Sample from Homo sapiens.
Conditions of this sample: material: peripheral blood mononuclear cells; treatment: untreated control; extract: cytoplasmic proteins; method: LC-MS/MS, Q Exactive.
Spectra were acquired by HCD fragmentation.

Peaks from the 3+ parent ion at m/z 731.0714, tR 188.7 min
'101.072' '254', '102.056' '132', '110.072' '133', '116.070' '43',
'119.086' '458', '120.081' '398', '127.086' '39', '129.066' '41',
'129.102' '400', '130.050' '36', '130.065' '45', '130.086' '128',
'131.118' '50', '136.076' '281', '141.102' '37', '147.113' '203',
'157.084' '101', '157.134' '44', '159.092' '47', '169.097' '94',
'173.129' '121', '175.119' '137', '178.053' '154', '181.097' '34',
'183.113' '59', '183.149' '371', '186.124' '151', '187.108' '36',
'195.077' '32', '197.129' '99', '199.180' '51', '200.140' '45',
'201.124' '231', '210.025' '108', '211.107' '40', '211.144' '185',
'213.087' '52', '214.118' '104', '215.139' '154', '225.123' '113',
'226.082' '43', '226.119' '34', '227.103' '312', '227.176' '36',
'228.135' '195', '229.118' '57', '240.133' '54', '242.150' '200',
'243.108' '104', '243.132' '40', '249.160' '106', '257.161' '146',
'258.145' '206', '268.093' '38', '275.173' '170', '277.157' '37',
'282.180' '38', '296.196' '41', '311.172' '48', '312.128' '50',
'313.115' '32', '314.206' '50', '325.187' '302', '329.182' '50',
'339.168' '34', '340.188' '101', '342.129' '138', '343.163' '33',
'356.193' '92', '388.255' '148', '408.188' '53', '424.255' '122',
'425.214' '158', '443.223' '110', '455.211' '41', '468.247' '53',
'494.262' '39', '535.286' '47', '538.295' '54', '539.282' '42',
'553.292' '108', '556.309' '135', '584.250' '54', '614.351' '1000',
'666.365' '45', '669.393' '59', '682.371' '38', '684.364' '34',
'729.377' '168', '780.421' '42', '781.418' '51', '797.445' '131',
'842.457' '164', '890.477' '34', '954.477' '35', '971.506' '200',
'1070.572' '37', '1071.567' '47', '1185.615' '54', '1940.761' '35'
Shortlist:
1. INQSLLQPLNVEIDPEIQK | very high
Elemental formula: C97H163N25O32; Theoretical neutral mass: 2190.1896 Da; Share of listed intensity explained: 49%; Bonds covered: 14 of 18; From protein: Keratin, type II cytoskeletal 1 (KRT1, P04264); Residues: 157-175; Precursor neutral mass: 2190.192 Da
Annotation:
ion	m/z
y1	147.113
y2	275.173
y3	388.255
y5	614.351
y6	729.377
y7	842.457
y8	971.506
y9	1070.572
b2	228.135
b3	356.193
b4	443.223
b5	556.309
b6	669.393
b7	797.445
y1-H2O	129.102
y1-NH3	130.086
y2-H2O	257.161
y2-NH3	258.145
y8-NH3	954.477
b2-NH3	211.107
b3-NH3	339.168
b4-H2O	425.214
b5-H2O	538.295
b5-NH3	539.282
b7-NH3	780.421
a2	200.140
internal SLL-H2O	296.196
internal QSL-H2O	311.172
internal SLL	314.206
internal PLN	325.187
internal QSL	329.182
internal PEI	340.188
internal DPE	342.129
internal NVE	343.163
internal PLNV	424.255
internal EIDP	455.211
internal PEIQ	468.247
Imm-Q	101.072
Imm-E	102.056
y9 13C	1071.567